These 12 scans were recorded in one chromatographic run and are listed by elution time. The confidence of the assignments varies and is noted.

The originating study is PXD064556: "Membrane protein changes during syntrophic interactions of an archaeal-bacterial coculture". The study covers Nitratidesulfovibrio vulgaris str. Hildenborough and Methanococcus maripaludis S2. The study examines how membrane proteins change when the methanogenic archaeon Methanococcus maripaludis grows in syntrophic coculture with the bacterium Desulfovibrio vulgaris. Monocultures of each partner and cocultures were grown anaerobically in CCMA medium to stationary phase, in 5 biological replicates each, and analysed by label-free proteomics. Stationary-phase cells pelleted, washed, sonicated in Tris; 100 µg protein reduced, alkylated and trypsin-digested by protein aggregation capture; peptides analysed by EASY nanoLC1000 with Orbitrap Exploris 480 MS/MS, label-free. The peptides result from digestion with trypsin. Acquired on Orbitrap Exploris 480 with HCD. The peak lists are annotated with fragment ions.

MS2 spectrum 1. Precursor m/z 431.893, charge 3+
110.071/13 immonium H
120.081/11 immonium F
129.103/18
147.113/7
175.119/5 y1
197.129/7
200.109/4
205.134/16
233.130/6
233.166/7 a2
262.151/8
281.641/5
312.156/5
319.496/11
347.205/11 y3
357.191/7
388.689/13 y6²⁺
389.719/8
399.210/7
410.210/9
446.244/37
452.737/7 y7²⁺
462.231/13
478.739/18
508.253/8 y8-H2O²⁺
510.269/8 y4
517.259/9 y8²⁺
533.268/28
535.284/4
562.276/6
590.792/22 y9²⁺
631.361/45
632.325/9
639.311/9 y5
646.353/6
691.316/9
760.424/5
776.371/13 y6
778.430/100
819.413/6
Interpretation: LFEKHEYATR
Posterior probability: 0.99
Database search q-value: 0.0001; Protein: GTP cyclohydrolase MptA (mptA, Q6M183); Taxon: Methanococcus maripaludis; Order taken from the database: A8-T9

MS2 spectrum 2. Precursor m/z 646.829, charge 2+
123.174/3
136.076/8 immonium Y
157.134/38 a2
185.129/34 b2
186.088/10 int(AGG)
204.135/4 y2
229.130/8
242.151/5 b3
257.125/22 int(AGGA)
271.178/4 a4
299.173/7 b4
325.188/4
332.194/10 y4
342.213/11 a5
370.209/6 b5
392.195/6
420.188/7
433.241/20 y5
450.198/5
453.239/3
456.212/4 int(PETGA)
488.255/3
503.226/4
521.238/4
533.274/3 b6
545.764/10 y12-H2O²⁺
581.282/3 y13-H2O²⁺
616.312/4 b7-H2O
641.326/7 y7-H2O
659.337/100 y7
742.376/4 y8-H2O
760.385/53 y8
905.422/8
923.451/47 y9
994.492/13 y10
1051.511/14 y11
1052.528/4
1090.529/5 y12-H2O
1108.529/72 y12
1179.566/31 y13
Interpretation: IAGGAYTPETGAGK
Posterior probability: 0.99
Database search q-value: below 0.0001; Protein: Large ribosomal subunit protein eL43 (rpl37ae, Q6M0M1); Taxon: Methanococcus maripaludis; Order taken from the database: P8-E9, G11-A12, G13-K14

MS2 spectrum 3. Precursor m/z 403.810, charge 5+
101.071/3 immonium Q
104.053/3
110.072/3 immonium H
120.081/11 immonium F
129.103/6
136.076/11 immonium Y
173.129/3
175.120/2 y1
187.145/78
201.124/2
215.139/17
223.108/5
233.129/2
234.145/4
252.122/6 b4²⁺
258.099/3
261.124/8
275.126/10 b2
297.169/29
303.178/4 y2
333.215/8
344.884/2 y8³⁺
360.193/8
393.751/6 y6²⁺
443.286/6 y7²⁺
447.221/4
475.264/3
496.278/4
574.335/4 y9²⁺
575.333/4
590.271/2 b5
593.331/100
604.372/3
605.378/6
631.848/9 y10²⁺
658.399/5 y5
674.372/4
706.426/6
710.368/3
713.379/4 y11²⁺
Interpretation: HHIDSYDDFVKNKIQR
Posterior probability: 0.99
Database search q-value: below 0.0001; Protein: DNA-directed RNA polymerase (rpoB2, Q6LXJ0); Taxon: Methanococcus maripaludis; Order taken from the database: I3-D4, N12-I14

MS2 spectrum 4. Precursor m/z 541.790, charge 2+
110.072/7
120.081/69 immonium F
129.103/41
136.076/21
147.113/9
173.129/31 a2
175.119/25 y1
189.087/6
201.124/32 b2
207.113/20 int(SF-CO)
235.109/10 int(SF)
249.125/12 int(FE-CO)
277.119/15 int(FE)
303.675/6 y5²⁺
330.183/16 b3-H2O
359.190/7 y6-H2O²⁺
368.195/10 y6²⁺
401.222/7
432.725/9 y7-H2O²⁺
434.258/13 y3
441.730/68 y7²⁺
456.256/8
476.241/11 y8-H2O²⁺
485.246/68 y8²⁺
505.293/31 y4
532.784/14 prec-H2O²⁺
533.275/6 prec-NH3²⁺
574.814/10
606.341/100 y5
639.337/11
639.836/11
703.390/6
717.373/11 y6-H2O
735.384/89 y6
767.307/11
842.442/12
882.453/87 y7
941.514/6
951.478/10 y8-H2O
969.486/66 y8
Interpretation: LSFETAMKR
Posterior probability: 0.99
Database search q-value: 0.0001; Protein: Aspartate carbamoyltransferase catalytic subunit (pyrB, Q6LWQ0); Taxon: Methanococcus maripaludis; Order taken from the database: M7-K8

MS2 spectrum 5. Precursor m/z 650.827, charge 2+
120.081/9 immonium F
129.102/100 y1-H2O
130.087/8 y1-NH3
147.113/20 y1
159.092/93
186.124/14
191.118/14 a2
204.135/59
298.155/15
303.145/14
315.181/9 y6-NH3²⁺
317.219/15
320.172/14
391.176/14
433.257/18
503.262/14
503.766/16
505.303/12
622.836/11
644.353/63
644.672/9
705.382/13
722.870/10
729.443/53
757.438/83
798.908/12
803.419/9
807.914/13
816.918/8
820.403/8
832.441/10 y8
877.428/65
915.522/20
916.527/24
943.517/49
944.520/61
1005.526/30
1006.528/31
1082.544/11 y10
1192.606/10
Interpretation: AFSYDAAEIVSK
Posterior probability: 0.90
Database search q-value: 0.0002; Protein: Glycosyl transferase, family 2 (MMP1170, Q6LY23); Taxon: Methanococcus maripaludis; Order taken from the database: A1-F2, S3-Y4, D5-S11
Further peaks fit a co-eluting peptide: YRIPNIWKGDAESTIGK/3 at m/z 650.02, with 204.135 (y2); 317.219 (y3); 320.172 (b2); 433.257 (b3); 644.353 (b5); 705.382 (y7); 757.438 (b6); 820.403 (y8); 877.428 (y9); 943.517 (b7); 1005.526 (y10)

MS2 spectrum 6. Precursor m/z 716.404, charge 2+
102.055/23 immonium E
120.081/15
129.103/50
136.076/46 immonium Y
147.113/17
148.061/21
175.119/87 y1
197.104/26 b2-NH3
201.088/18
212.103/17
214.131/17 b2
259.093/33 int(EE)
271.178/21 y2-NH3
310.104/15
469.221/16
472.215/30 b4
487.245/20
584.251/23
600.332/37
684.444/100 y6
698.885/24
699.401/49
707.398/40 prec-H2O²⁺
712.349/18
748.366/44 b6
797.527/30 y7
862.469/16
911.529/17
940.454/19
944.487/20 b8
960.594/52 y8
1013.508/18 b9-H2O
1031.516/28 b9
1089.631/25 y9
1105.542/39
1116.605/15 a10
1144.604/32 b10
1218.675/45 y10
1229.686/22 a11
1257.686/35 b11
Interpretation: GREEYLPVSIIR
Posterior probability: 0.99
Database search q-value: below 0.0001; Protein: Molybdenum cofactor biosynthesis protein:MoeA N-terminal region, domain I and II:MoeA C-terminal, domain IV (MMP0545, Q6LZS8); Taxon: Methanococcus maripaludis; Order taken from the database: G1-R2, P7-V8

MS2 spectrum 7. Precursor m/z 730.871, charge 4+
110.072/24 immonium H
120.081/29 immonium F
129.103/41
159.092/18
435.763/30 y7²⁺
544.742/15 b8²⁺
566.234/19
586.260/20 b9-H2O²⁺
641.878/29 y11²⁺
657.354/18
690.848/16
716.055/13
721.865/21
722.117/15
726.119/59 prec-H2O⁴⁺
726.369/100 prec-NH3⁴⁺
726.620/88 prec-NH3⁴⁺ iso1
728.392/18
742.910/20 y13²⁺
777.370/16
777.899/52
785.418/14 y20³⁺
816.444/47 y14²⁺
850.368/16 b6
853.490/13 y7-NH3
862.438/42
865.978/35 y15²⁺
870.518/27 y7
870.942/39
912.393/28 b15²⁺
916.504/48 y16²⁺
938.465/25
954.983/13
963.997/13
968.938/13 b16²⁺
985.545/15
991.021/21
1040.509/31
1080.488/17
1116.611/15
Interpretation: MRYDFHTHTVFSDGELIPSELIRR with an M+1 precursor
Posterior probability: 0.90
Order taken from the database: M1-D4, F5-H6, T7-H8, S12-D13, G14-E15, P18-R24

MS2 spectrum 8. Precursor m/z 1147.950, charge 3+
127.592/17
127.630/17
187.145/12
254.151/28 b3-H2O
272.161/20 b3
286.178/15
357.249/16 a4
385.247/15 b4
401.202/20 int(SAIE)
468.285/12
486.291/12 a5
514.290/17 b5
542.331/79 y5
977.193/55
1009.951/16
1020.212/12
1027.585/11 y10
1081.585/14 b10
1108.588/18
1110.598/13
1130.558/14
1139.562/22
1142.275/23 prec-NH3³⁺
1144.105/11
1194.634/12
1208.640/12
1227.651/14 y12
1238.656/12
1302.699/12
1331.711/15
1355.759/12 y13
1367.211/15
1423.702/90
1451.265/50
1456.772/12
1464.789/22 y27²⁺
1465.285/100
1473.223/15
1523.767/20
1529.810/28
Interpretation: LSAIEPVEKNIFAMSEAQKKAEGIESVPANLK
Posterior probability: 0.90
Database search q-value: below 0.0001; Protein: Glutamine synthetase (glnA, O59648); Taxon: Methanococcus maripaludis; Order taken from the database: L1-A3, P6-N10, I11-K19, A21-E22, G23-V27, P28-K32

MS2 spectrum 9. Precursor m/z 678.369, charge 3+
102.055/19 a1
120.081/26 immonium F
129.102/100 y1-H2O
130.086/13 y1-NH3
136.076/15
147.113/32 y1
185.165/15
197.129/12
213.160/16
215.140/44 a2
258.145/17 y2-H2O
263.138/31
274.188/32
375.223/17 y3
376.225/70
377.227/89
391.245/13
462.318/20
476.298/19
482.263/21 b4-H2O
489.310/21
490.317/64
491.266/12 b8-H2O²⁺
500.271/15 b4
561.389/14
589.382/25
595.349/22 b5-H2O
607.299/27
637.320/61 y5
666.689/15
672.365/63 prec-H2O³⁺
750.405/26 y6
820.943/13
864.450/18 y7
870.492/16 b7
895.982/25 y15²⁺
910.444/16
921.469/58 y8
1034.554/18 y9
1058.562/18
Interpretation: ELKELKEELGNIFDVEK
Posterior probability: 0.99
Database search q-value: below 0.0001; Protein: Conserved hypothetical Archael protein (MMP0055, Q6M162); Taxon: Methanococcus maripaludis; Order taken from the database: E1-L2, K3-E4, L5-E7, F13-D14, V15-E16

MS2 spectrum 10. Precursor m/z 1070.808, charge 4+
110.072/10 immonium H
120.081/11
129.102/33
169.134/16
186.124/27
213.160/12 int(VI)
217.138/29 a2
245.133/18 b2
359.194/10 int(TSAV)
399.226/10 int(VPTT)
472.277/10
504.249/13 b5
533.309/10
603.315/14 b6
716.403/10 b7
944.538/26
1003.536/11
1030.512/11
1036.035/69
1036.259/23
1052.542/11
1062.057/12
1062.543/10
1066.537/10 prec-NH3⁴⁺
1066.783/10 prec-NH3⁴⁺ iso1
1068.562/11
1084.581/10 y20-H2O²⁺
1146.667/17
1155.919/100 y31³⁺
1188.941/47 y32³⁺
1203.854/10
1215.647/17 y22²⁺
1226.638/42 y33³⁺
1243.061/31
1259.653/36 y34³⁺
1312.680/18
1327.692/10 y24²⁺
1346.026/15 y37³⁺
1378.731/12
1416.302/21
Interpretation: IMTSAVIVPTTLMHMHSIMVETSGTNRDEIIDALAKTPR
Posterior probability: 0.60

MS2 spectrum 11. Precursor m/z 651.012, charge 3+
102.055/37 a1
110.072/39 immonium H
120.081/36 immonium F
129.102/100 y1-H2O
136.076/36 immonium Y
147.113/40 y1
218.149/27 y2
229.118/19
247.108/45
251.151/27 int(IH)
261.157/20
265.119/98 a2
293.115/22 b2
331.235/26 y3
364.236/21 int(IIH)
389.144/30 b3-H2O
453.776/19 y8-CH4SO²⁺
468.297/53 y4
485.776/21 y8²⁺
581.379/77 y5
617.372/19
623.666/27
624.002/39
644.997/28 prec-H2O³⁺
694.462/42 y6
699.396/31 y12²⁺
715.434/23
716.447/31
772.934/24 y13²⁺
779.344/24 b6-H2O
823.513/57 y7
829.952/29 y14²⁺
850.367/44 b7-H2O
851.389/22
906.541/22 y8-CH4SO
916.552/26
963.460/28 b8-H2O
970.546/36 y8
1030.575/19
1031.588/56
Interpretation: EYNFKDALM[+15.9949]EIIHLAK
Posterior probability: 0.90
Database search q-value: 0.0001; Protein: Methionine--tRNA ligase (metG, Q6M0E5); Taxon: Methanococcus maripaludis; Order taken from the database: E1-Y2, K5-L8

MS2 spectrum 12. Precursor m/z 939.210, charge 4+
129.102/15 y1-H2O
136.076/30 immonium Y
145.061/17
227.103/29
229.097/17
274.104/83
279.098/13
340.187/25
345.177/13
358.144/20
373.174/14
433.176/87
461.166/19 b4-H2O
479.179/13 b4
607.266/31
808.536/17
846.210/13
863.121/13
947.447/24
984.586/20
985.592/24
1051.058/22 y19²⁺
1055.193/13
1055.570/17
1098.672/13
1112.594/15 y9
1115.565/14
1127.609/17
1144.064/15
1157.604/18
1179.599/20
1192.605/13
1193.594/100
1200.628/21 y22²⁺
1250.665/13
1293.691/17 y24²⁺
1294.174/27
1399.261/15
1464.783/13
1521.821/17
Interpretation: EAYDLADYNLSVGNQPHSEVAALAIFLDRFTEGK
Posterior probability: 0.60